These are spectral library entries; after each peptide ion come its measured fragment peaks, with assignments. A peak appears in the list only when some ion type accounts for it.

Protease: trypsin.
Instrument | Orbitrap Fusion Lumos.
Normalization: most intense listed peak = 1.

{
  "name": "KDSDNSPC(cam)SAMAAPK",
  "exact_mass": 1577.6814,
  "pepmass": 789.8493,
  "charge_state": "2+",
  "ms2": {"147.11": [0.23, "y1"],"226.12": [0.06, "b2-18"],"226.15": [0.16, "y2-18"],"244.13": [0.08, "b2"],"244.17": [1.00, "y2"],"258.09": [0.11, "int(PC(cam))"],"315.20": [0.18, "y3"],"331.16": [0.06, "b3"],"345.12": [0.09, "int(SPC(cam))"],"386.24": [0.06, "y4"],"416.16": [0.08, "int(PC(cam)SA)"],"428.18": [0.05, "b4-18"],"446.19": [0.09, "b4"],"517.28": [0.07, "y5"],"543.21": [0.04, "b5-17"],"547.20": [0.07, "int(PC(cam)SAM)"],"618.23": [0.08, "int(PC(cam)SAMA)"],"629.25": [0.06, "b6-18"],"630.24": [0.07, "b6-17"],"647.26": [0.12, "b6"],"932.43": [0.30, "y9"],"973.36": [0.07, "b9-18"],"1019.47": [0.06, "y10"],"1044.42": [0.05, "b10-18"],"1062.41": [0.30, "b10"],"1133.51": [0.06, "y11"],"1193.46": [0.06, "b11"],"1264.48": [0.10, "b12"],"1318.52": [0.05, "b13-17"],"1335.53": [0.17, "b13"]}
}
Estimated confidence: 99%

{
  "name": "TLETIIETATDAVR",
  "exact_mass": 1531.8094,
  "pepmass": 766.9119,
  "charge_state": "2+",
  "ms2": {"175.12": [0.13, "y1"],"187.14": [0.42, "a2"],"197.13": [0.05, "b2-18"],"215.14": [0.30, "b2"],"243.13": [0.10, "int(LE)"],"326.17": [0.14, "b3-18"],"344.18": [0.13, "b3"],"345.22": [0.15, "y3"],"427.22": [0.17, "b4-18"],"445.23": [0.07, "b4"],"540.30": [0.06, "b5-18"],"561.30": [0.06, "y5"],"632.34": [0.10, "y6"],"733.39": [0.31, "y7"],"844.42": [0.12, "y8-18"],"862.43": [0.48, "y8"],"975.51": [1.00, "y9"],"1088.60": [0.33, "y10"],"1189.64": [0.31, "y11"],"1300.68": [0.07, "y12-18"],"1318.68": [0.25, "y12"]}
}
Estimated confidence: 99%

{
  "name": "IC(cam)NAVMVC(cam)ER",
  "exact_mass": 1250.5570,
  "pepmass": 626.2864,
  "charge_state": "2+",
  "ms2": {"133.04": [0.05, "imm C(cam)"],"175.12": [0.09, "y1"],"246.13": [0.06, "a2"],"274.12": [0.17, "b2"],"275.08": [0.11, "int(C(cam)N)"],"285.16": [0.05, "int(NAV)"],"346.12": [0.15, "int(C(cam)NA)"],"388.17": [0.07, "b3"],"416.20": [0.03, "int(NAVM)"],"445.19": [0.04, "int(C(cam)NAV)"],"447.17": [0.08, "y3-17"],"459.20": [0.07, "b4"],"464.19": [0.09, "y3"],"563.26": [0.18, "y4"],"677.28": [0.03, "y5-17"],"694.30": [0.69, "y5"],"793.37": [0.55, "y6"],"864.40": [0.39, "y7"],"961.43": [0.12, "y8-17"],"978.45": [1.00, "y8"],"1121.46": [0.11, "y9-17"],"1138.49": [0.18, "y9"]}
}
Estimated confidence: 99%

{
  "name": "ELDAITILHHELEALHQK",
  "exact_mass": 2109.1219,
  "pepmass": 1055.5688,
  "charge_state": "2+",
  "ms2": {"215.14": [0.31, "a2"],"225.12": [0.24, "b2-18"],"257.16": [0.26, "y2-18"],"258.14": [0.33, "y2-17"],"266.12": [0.28, "int(HQ)"],"340.15": [0.62, "b3-18"],"358.16": [0.44, "b3"],"411.19": [0.30, "b4-18"],"412.23": [0.63, "y3"],"429.20": [0.56, "b4"],"542.28": [0.21, "b5"],"596.35": [0.20, "y5"],"625.32": [0.72, "b6-18"],"643.33": [0.26, "b6"],"738.40": [0.24, "b7-18"],"793.41": [0.23, "b14^2+"],"838.48": [0.29, "y7"],"1104.57": [0.95, "y9"],"1143.60": [0.26, "b10"],"1241.63": [1.00, "y10"],"1272.65": [0.37, "b11"],"1354.71": [0.60, "y11"],"1467.79": [0.20, "y12"],"1514.78": [0.77, "b13"],"1568.85": [0.95, "y13"],"1585.81": [0.59, "b14"],"1698.89": [0.57, "b15"]}
}
Estimated confidence: 99%